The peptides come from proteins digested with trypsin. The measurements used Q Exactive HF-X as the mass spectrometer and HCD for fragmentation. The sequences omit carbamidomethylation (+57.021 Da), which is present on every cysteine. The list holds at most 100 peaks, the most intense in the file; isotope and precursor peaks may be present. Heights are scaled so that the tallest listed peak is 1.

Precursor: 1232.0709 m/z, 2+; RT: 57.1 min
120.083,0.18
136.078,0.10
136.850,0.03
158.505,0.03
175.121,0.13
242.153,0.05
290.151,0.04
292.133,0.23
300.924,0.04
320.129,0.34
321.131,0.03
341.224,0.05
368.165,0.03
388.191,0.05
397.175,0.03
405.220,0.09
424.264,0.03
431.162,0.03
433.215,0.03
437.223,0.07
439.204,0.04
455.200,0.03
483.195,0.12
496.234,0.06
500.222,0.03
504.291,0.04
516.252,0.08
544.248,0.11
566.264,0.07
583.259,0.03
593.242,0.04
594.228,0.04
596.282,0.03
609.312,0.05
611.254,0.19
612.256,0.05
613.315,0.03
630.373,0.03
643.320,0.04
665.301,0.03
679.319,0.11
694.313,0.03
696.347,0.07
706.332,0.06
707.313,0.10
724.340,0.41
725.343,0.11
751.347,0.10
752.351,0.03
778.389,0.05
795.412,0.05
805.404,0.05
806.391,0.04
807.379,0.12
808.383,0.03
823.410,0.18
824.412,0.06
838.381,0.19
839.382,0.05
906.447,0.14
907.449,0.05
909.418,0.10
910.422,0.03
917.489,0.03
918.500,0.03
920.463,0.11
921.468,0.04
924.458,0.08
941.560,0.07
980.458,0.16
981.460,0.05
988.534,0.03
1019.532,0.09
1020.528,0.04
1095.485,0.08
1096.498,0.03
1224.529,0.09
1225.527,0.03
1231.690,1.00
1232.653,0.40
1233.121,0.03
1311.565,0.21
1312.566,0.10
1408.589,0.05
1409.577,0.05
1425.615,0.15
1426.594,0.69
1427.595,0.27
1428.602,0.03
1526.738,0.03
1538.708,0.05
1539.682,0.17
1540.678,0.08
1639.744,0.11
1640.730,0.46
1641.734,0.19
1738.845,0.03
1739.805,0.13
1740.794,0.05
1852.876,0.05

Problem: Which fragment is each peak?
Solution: [(175.121, "y1"), (290.151, "y2"), (437.223, "y3"), (566.264, "y4"), (751.347, "y6"), (838.381, "y7"), (909.418, "y8"), (980.458, "y9"), (1095.485, "y10"), (1224.529, "y11"), (1311.565, "y12"), (1426.594, "y13"), (1539.682, "y14"), (1640.730, "y15"), (1739.805, "y16"), (1852.876, "y17"), (320.129, "b3"), (483.195, "b4"), (611.254, "b5"), (724.340, "b6"), (823.410, "b7"), (924.458, "b8"), (1408.589, "y13-H2O"), (1409.577, "y13-NH3"), (593.242, "b5-H2O"), (594.228, "b5-NH3"), (706.332, "b6-H2O"), (707.313, "b6-NH3"), (805.404, "b7-H2O"), (906.447, "b8-H2O"), (1019.532, "b9-H2O"), (292.133, "a3"), (455.200, "a4"), (583.259, "a5"), (696.347, "a6"), (795.412, "a7"), (242.153, "internal QL"), (341.224, "internal QLV"), (368.165, "internal GFY"), (405.220, "internal YQL"), (439.204, "internal FYQ"), (504.291, "internal YQLV"), (120.083, "imm. F"), (136.078, "imm. Y"), (321.131, "b3 13C"), (612.256, "b5 13C"), (725.343, "b6 13C"), (752.351, "y6 13C"), (824.412, "b7 13C"), (839.382, "y7 13C"), (907.449, "b8-H2O 13C"), (910.422, "y8 13C"), (981.460, "y9 13C"), (1020.528, "b9-H2O 13C"), (1096.498, "y10 13C"), (1225.527, "y11 13C"), (1312.566, "y12 13C"), (1427.595, "y13 13C"), (1428.602, "y13 13C2"), (1540.678, "y14 13C"), (1641.734, "y15 13C"), (1740.794, "y16 13C")]

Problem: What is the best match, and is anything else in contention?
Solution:
1. DGFYQLVTIN[Deamidated]SEDAASGQEFDR, 0.99

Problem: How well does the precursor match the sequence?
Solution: Theoretical m/z = 1232.0510, thus error = +16.2 ppm.

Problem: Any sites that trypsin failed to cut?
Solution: None present.

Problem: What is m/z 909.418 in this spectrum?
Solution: The signal at m/z 909.418 corresponds to y8, namely the last 8 residues (ASGQEFDR), charge 1+.

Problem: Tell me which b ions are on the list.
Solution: b3, b4, b5, b6, b7 and b8.